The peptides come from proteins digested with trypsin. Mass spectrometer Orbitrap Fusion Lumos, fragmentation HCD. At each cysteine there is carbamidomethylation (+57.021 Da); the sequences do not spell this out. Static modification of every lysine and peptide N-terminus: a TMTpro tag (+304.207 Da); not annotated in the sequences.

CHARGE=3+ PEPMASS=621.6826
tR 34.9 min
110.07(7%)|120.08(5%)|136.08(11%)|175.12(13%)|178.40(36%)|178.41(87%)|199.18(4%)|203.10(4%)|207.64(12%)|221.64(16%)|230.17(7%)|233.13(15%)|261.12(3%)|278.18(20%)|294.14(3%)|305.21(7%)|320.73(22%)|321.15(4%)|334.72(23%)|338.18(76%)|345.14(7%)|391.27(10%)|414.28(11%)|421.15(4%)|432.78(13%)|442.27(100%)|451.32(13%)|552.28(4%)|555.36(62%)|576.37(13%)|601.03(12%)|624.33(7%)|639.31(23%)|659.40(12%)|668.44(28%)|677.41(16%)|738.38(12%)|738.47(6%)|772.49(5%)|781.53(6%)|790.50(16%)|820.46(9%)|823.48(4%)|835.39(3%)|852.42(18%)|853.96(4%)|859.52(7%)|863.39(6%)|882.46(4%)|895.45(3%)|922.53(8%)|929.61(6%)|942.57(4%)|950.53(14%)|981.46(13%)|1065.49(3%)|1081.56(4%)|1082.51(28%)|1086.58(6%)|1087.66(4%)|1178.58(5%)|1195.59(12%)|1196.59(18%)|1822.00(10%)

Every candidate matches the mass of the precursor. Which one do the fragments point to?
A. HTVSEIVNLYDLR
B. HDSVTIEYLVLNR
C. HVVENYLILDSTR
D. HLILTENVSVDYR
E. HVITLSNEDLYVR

Select D (HLILTENVSVDYR). Series b and y, matched ions: 3 for A, 4 for B, 3 for C, 17 for D and 3 for E.

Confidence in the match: 0.99
Assignments:
110.07	imm(H)
136.08	imm(Y)
175.12	y1
221.64	b1^2
278.18	b2^2
305.21	cleaved tag
321.15	y2-NH3
334.72	b3^2
338.18	y2
345.14	internal TEN
391.27	b4^2
414.28	a1
432.78	b5-H2O^2
442.27	b1
552.28	y4
555.36	b2
639.31	y5
668.44	b3
738.38	y6
781.53	b4
835.39	y7-NH3
852.42	y7
981.46	y8
1065.49	y9-NH3
1082.51	y9
1195.59	y10